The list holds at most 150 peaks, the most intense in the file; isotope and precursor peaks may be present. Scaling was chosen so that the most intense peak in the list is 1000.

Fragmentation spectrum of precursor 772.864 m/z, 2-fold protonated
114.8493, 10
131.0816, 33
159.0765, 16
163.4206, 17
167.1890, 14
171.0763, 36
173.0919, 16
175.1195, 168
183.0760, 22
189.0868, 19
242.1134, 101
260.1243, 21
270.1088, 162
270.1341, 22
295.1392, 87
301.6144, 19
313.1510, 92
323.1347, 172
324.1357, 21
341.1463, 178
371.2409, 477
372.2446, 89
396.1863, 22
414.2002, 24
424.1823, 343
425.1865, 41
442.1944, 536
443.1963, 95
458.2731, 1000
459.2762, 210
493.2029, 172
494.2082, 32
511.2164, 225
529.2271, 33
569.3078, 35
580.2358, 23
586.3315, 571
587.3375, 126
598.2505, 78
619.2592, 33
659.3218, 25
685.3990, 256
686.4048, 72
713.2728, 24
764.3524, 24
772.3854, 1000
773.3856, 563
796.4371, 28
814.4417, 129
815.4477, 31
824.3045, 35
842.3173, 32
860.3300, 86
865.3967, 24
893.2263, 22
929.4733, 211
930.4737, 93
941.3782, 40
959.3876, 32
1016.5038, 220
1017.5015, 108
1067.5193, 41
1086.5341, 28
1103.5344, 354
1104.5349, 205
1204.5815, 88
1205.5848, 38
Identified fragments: 175.1195 is y1 +R, 371.2409 is y3 +PV, 458.2731 is y4 +S, 586.3315 is y5 +Q, 685.3990 is y6 +V, 814.4417 is y7 +E, 929.4733 is y8 +D, 1016.5038 is y9 +S, 1103.5344 is y10 +S, 1204.5815 is y11 +T, 183.0760 is b2 +(pyro)-QA, 270.1088 is b3 +S, 341.1463 is b4 +A, 442.1944 is b5 +T, 529.2271 is b6 +S, 860.3300 is b9 +SDE, 569.3078 is y5-NH3, 796.4371 is y7-H2O, 323.1347 is b4-H2O, 424.1823 is b5-H2O, 511.2164 is b6-H2O, 598.2505 is b7-H2O, 713.2728 is b8-H2O, 842.3173 is b9-H2O, 941.3782 is b10-H2O, 242.1134 is a3, 313.1510 is a4, 414.2002 is a5, 764.3524 is parent-NH3++, 131.0816 is int AS-CO, 159.0765 is int AS, 171.0763 is int TS-H2O, 173.0919 is int AT, 189.0868 is int TS, 260.1243 is int SAT, 324.1357 is b4-H2O isotope, 372.2446 is y3 isotope, 425.1865 is b5-H2O isotope, 443.1963 is b5 isotope, 459.2762 is y4 isotope, 587.3375 is y5 isotope, 686.4048 is y6 isotope, 815.4477 is y7 isotope, 930.4737 is y8 isotope, 1017.5015 is y9 isotope, 1104.5349 is y10 isotope, 1205.5848 is y11 isotope
Peptide: (pyro)-QASATSSDEVQSPVR
Estimated confidence: 0.99
Other contenders: -
Formula: C62H101N19O27
Share of listed intensity explained: 76%
Species: Homo sapiens

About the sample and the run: The sample derives from Homo sapiens. Fragmentation | HCD.